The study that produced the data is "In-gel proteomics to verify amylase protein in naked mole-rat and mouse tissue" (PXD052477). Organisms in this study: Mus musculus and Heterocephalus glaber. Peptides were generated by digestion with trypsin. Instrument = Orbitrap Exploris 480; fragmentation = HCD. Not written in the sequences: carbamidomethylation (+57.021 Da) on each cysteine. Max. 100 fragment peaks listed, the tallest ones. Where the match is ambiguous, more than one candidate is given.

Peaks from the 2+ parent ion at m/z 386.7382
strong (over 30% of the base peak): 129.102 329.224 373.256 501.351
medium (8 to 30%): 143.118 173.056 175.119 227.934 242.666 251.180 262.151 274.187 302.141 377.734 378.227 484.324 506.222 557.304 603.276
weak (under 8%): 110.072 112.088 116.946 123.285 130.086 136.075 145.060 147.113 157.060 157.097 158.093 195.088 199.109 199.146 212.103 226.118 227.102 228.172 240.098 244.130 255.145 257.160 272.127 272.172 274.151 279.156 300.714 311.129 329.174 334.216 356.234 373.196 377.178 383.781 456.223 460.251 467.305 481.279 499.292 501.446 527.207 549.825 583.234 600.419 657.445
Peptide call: N(+0.98)GVKVVR
Probability: 99%
Runners-up: none
Precursor mass error: +2.0 ppm | Explained intensity: 71% | Bond coverage: 6 of 6 | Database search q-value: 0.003 | Order taken from the database: none
Explained peaks: 501.351 y_4+, 129.102 int. GV-CO, 373.256 y_3+, 329.224 y_6++, 175.119 y_1+, 251.180 y_4++, 274.187 y_2+, 242.666 y_4-NH3++, 378.227 parent-NH3++, 173.056 b_2+, 484.324 y_4-NH3+, 377.734 parent-H2O++, 600.419 y_5+, 300.714 y_5++, 158.093 y_1-NH3+, 499.292 b_5+, 657.445 y_6+, 244.130 a_3+, 272.127 b_3+, 257.160 y_2-NH3+, 145.060 a_2+, 228.172 int. VK, 157.097 int. GV, 356.234 y_3-NH3+, 112.088 imm(R-NH3), 481.279 b_5-H2O+, 199.146 int. VV